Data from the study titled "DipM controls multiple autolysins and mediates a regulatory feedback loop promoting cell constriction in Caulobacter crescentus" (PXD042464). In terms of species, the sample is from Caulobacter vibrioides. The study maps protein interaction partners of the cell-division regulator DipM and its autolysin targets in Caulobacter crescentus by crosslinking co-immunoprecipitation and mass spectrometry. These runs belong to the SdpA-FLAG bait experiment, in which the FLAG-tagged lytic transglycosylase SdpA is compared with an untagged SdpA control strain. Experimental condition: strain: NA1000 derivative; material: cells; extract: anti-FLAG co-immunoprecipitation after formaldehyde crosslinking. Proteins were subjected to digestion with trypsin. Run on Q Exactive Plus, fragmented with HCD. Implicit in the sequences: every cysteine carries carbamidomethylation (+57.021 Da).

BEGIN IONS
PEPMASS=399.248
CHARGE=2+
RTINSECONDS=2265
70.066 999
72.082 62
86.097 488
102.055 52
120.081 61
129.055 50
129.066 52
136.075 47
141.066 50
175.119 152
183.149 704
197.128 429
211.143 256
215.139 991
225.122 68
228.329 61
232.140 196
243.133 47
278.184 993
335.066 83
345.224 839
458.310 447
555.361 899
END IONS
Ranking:
- ELPILGR	0.99
Mods: none
Formula: C36H64N10O10
Theoretical neutral mass: 796.4807 Da
Explained intensity: 89%
Cleavages seen: 5 of 6
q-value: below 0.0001
Neutral mass: 796.481 Da
Residues whose order the peaks leave open: E1-L2
Ions assigned: 70.066 = Imm-P | 86.097 = Imm-L/I | 102.055 = a1+ | 175.119 = y1+ | 183.149 = int(LP-CO) | 211.143 = int(LP) | 215.139 = a2+ | 225.122 = b2-H2O+ | 232.140 = y2+ | 243.133 = b2+ | 278.184 = y5++ | 345.224 = y3+ | 458.310 = y4+ | 555.361 = y5+